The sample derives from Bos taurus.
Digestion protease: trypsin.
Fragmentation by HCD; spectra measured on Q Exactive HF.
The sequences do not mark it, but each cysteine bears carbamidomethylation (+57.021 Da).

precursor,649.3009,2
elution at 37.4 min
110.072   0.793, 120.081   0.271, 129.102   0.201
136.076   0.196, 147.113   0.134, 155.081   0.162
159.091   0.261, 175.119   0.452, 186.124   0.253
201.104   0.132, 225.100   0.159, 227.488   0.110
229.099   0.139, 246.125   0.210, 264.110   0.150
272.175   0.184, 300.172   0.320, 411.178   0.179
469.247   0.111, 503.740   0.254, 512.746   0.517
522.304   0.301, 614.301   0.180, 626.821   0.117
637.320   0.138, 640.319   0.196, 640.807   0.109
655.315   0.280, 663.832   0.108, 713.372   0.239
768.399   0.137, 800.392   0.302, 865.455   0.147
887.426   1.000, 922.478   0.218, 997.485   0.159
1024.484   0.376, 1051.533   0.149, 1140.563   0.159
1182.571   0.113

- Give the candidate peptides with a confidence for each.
  SWHSYDSLFR, 99%

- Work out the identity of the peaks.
  imm. H = 110.072, imm. F = 120.081, imm. Y = 136.076, imm. W = 159.091, y1 = 175.119, internal HS = 225.100, a2 = 246.125, b3 = 411.178, y8-H2O++ = 503.740, y8++ = 512.746, y4 = 522.304, y6 = 800.392, y7 = 887.426, y8 = 1024.484

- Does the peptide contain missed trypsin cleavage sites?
  Missed sites: 0.